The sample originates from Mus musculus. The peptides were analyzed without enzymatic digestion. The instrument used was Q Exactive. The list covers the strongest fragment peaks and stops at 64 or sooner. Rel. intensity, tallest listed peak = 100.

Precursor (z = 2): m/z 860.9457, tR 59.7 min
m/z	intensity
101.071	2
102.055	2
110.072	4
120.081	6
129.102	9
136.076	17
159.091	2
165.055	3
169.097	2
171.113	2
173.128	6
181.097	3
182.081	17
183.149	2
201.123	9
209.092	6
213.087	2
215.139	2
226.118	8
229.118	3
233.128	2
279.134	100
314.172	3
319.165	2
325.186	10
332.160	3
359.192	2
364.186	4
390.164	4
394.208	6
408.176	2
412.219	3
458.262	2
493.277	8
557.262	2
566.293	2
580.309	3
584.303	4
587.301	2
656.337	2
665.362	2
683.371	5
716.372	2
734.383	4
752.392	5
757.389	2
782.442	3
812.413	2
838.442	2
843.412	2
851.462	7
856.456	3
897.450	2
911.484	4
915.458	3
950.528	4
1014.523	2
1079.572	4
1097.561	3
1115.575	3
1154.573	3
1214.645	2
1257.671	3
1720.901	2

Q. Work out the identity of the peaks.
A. {"279.13": "y2", "136.08": "Imm-Y", "182.08": "y1", "325.19": "int(PQV)", "201.12": "b2", "493.28": "int(PAPQV)", "226.12": "int(PQ)", "394.21": "int(PAPQ)", "173.13": "a2", "390.16": "y3-H2O", "364.19": "b3", "584.30": "int(PQVSTA)", "1097.56": "b11-H2O", "412.22": "int(PQVS)", "580.31": "int(PAPQVS)", "229.12": "int(VE)", "1115.58": "b11", "332.16": "int(YPA)", "856.46": "b8", "838.44": "b8-H2O", "169.10": "int(PA)", "102.06": "Imm-E", "408.18": "y3", "101.07": "Imm-Q", "1214.65": "b12", "359.19": "int(VSTA)", "171.11": "int(AV)", "757.39": "b7"}

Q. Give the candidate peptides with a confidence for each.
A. SIYPAPQVSTAVVEPY - confident

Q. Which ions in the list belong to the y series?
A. y1, y2 and y3.

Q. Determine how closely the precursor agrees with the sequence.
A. That is an error of +2.8 ppm, since the calculated m/z is 860.9433.